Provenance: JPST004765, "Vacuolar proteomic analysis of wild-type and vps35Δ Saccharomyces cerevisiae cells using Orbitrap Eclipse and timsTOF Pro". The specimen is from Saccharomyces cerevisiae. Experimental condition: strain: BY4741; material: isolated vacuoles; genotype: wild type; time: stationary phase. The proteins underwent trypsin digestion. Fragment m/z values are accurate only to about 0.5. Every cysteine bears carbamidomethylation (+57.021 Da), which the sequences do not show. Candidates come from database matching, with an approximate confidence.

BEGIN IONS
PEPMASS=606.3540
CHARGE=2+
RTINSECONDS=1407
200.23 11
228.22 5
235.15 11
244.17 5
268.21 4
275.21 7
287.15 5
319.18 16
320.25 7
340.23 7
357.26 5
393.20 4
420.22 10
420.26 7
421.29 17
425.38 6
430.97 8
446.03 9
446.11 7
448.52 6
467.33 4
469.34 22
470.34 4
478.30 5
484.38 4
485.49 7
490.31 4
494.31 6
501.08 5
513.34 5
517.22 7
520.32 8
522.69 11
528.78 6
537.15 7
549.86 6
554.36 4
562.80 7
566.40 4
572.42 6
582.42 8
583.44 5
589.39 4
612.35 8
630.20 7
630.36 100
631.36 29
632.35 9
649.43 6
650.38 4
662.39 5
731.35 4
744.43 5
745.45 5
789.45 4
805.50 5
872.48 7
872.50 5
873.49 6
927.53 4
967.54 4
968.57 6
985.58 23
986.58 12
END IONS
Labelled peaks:
y2: 319.18
b3: 340.23
y3: 420.22
b4: 469.34
b4 isotope: 470.34
y9^2: 549.86
b5: 582.42
y5-18: 612.35
y5: 630.36
y5 isotope: 631.36
y7: 872.48
y8-18: 967.54
y8: 985.58
y8 isotope: 986.58
Best match: ILIEIPLTHY, probability 99%
PTMs: none
Precursor mass error: -2.2 ppm
Bond coverage: 7 of 9
Precursor neutral mass: 1210.693 Da